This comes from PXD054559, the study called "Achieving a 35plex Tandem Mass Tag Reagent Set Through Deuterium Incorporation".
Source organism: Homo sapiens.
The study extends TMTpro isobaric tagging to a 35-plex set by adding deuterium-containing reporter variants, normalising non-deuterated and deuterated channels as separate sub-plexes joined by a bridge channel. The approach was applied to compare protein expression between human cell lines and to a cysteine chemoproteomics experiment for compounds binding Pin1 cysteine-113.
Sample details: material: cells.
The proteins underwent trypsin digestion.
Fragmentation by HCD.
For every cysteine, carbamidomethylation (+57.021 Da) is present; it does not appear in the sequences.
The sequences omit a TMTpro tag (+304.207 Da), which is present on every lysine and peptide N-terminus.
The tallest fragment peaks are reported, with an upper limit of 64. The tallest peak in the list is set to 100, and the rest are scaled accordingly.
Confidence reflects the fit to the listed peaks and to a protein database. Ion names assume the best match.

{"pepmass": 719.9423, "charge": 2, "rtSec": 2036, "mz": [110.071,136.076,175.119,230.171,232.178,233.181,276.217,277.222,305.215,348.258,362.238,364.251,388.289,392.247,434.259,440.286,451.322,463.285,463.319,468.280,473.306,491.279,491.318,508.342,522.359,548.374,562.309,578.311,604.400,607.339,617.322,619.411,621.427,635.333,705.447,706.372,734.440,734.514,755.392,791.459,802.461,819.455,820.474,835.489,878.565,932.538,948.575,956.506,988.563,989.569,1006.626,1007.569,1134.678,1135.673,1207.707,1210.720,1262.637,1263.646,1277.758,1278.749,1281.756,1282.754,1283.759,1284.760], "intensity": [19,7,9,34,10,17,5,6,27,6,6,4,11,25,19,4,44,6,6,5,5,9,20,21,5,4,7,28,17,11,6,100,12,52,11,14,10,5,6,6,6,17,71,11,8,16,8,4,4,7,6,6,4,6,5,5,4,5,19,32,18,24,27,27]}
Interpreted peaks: 451.32 y1 | 522.36 y2 | 619.41 y3 | 734.44 y4 | 835.49 y5 | 948.58 y6 | 392.25 b1 | 491.32 b2 | 604.40 b3 | 705.45 b4 | 820.47 b5 | 988.56 b7 | 473.31 b2-H2O | 802.46 b5-H2O | 364.25 a1 | 463.32 a2 | 305.22 intact tag
Best hit: SVLTDPAK
Confidence in the match: 0.99
Close rivals: none found
Mods: only the fixed ones; Chemical formula: C52[13C]14H113N11[15N]4O19; Matched intensity: 39%; Bond coverage: 7 of 7; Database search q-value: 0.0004; Taxon: Homo sapiens; Measured neutral mass: 1437.870 Da; Residues whose order the peaks leave open: none